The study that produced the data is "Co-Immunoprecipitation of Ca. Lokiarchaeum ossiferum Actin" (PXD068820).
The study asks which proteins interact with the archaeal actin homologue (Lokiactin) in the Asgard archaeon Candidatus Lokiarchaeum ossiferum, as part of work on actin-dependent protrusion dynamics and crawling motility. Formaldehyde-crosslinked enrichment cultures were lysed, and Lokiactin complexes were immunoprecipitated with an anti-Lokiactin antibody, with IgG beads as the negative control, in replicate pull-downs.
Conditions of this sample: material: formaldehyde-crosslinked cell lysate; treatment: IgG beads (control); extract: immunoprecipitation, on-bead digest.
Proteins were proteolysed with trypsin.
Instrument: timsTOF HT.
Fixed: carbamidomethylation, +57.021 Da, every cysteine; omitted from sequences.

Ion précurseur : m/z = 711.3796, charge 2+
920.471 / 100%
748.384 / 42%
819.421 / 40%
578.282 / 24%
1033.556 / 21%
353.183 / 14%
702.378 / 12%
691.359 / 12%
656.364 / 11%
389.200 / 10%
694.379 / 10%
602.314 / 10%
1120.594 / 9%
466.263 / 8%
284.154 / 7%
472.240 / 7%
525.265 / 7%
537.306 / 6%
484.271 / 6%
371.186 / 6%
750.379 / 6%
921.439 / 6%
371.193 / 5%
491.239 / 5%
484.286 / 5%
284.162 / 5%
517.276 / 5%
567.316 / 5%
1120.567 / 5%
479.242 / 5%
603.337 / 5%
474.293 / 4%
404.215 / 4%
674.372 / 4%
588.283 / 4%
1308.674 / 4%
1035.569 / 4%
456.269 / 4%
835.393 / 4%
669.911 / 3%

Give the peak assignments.
404.22 = y4 | 491.24 = y5 +S | 578.28 = y6 +S | 691.36 = y7 +L | 748.38 = y8 +G | 819.42 = y9 +A | 920.47 = y10 +T | 1033.56 = y11 +I | 517.28 = y11(2+) | 1120.59 = y12 +S | 1308.67 = y14 +ST | 389.20 = b4 | 603.34 = b6 +IT | 674.37 = b7 +A | 602.31 = y13-18(2+) | 284.16 = b3-18 | 371.19 = b4-18 | 484.27 = b5-18 | 656.36 = b7-18 | 702.38 = precursor-18(2+)

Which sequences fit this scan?
LSTSITAGLSSADAK
ID confidence: almost certain, 99%

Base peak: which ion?
That's y10 at m/z 920.471, in other words the last 10 residues (TAGLSSADAK), charge 1+.

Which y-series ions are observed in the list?
y4, y5, y6, y7, y8, y9, y10, y11, y12 and y14.

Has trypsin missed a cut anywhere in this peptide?
None were missed.